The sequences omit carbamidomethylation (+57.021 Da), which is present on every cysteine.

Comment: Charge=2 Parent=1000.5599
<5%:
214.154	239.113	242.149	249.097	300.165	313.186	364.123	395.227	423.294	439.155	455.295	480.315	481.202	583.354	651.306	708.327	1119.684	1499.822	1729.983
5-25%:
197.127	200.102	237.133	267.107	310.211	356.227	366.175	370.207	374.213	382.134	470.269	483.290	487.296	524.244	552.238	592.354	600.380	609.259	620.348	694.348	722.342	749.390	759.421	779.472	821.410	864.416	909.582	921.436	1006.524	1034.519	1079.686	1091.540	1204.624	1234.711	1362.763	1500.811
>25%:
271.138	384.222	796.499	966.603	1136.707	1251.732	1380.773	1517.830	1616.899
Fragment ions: internal PV 197.127; internal AQ 200.102; internal QI-CO 214.154; internal VH 237.133; internal HE-CO 239.113; internal QI 242.149; internal HE-H2O 249.097; internal HE 267.107; b3+ 271.138; y2-NH3+ 300.165; internal IPV 310.211; internal AQI 313.186; a4+ 356.227; internal HED-H2O 364.123; internal VHE 366.175; y3+ 374.213; internal HED 382.134; b4+ 384.222; internal IPVL 423.294; internal HEDG 439.155; a5+ 455.295; y4-NH3+ 470.269; internal PVLLG 480.315; internal VHED 481.202; b5+ 483.290; y4+ 487.296; y5-NH3+ 583.354; a6+ 592.354; y5+ 600.380; b6+ 620.348; b7+ 749.390; y14++ 759.421; y7-NH3+ 779.472; y7+ 796.499; b8+ 864.416; y8+ 909.582; b9+ 921.436; y9+ 966.603; a10+ 1006.524; b10+ 1034.519; y10+ 1079.686; b11+ 1091.540; y11-NH3+ 1119.684; y11+ 1136.707; b12+ 1204.624; y12-NH3+ 1234.711; y12+ 1251.732; y13-H2O+ 1362.763; y13+ 1380.773; y14-H2O+ 1499.822; y14-NH3+ 1500.811; y14+ 1517.830; y15+ 1616.899; y16+ 1729.983
Candidate sequences: {"AAQIVHEDGIGIPVLLGNR(me2)": "probable, 85%"}
PTMs: dimethylation on R19 | Calculated monoisotopic mass: 1999.1215 Da | Mass error: -8.1 ppm | Explained intensity: 94% | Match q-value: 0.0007 | Measured neutral mass: 1999.105 Da

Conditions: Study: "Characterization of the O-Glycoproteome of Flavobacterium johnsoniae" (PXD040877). This sample is of Flavobacterium johnsoniae UW101 origin. Experimental condition: strain: UW101; material: soluble fraction; extract: SDS-PAGE gel bands, trypsin digest. Proteolysis: trypsin. Instrument | Orbitrap Fusion Lumos.